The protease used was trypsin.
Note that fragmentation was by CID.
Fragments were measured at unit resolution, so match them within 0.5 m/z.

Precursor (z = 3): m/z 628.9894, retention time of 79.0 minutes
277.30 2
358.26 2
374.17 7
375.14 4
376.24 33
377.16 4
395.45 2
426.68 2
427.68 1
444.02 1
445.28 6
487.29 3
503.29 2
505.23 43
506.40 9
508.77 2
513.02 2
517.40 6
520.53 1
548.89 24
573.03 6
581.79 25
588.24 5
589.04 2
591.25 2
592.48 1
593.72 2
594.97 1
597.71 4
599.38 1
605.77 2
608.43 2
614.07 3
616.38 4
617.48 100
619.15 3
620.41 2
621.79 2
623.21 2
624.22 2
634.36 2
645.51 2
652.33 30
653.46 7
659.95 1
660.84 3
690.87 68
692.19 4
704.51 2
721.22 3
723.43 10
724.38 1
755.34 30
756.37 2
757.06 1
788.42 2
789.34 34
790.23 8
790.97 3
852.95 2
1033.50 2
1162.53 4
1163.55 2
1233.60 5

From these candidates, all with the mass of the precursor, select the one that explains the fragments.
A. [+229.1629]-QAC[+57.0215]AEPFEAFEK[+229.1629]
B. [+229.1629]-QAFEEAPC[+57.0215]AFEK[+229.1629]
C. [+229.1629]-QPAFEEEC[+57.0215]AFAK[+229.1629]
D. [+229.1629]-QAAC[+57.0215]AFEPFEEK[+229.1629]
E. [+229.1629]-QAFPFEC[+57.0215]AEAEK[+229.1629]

It's A: [+229.1629]-QAC[+57.0215]AEPFEAFEK[+229.1629]. The counts of b and y ions that match are 14 for A, 8 for B, 2 for C, 5 for D and 3 for E.

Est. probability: 0.99
Fragment matches: {"376.24": "y1", "505.23": "y2", "652.33": "y3", "723.43": "y4", "548.89": "y7^2", "789.34": "b5", "1033.50": "b7", "517.40": "b7^2", "1162.53": "b8", "581.79": "b8^2", "1233.60": "b9", "617.48": "b9^2", "690.87": "b10^2", "755.34": "b11^2", "487.29": "y2-H2O", "634.36": "y3-H2O", "377.16": "y1 isotope", "506.40": "y2 isotope", "653.46": "y3 isotope", "724.38": "y4 isotope", "790.23": "b5 isotope", "1163.55": "b8 isotope"}